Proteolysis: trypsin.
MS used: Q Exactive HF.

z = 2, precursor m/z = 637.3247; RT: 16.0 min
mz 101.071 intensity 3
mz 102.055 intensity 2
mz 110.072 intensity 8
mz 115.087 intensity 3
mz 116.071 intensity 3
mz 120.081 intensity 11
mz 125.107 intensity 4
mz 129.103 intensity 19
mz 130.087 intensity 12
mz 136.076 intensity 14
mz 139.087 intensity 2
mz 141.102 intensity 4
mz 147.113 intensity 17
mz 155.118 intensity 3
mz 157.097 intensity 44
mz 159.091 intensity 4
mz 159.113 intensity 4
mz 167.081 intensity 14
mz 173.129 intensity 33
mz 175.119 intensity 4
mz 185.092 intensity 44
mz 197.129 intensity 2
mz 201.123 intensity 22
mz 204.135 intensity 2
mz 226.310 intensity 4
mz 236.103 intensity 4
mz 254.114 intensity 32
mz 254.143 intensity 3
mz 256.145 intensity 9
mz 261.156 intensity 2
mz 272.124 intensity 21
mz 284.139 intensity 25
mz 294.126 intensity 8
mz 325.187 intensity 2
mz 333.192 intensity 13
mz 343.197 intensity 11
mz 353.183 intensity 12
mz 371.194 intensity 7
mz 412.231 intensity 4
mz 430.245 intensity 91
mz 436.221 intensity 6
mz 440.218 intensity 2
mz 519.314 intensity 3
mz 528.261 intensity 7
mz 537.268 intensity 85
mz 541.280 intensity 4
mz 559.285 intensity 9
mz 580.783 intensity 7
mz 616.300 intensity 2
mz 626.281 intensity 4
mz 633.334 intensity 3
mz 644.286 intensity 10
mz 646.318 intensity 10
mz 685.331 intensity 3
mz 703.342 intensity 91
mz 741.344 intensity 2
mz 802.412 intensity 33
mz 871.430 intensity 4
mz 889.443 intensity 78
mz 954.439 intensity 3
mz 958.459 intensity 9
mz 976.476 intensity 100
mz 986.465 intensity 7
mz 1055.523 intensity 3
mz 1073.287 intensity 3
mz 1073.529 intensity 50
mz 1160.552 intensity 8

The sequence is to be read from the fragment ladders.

The 2+ precursor at m/z 637.3247 corresponds to a neutral mass of 1272.635 Da.

y series, C-terminal end first, starting from the mass of water plus a proton (19.018):
y1 147.113: +128.095 = K
y2 333.192: +186.079 = W
y3 430.245: +97.053 = P
y4 559.285: +129.040 = E
y5 646.318: +87.033 = S
y6 703.342: +57.024 = G
y7 802.412: +99.070 = V
y8 889.443: +87.031 = S
y9 976.476: +87.033 = S
y10 1073.529: +97.053 = P
y11 1160.552: +87.023 = S
What is left from the last y ion to MH+: 113.09 = L/I

We match the spectrum to LSPSSVGSEPWK, calculated mass 1272.635 Da. These steps cannot tell L from I.

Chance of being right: 99%
Annotated peaks: 102.055: imm(E), 129.103: y1-H2O, 130.087: y1-NH3, 147.113: y1, 157.097: int VG, 159.091: imm(W), 167.081: int SP-H2O, 173.129: a2, 185.092: int SP, 201.123: b2, 254.114: int SPS-H2O, 256.145: int PW-CO, 272.124: int SPS, 284.139: int PW, 333.192: y2, 371.194: int PSSV, 430.245: y3, 436.221: y8-H2O^2, 528.261: y10-H2O^2, 537.268: y10^2, 541.280: y4-H2O, 559.285: y4, 580.783: y11^2, 646.318: y5, 685.331: y6-H2O, 703.342: y6, 802.412: y7, 871.430: y8-H2O, 889.443: y8, 958.459: y9-H2O, 976.476: y9, 1055.523: y10-H2O, 1073.529: y10, 1160.552: y11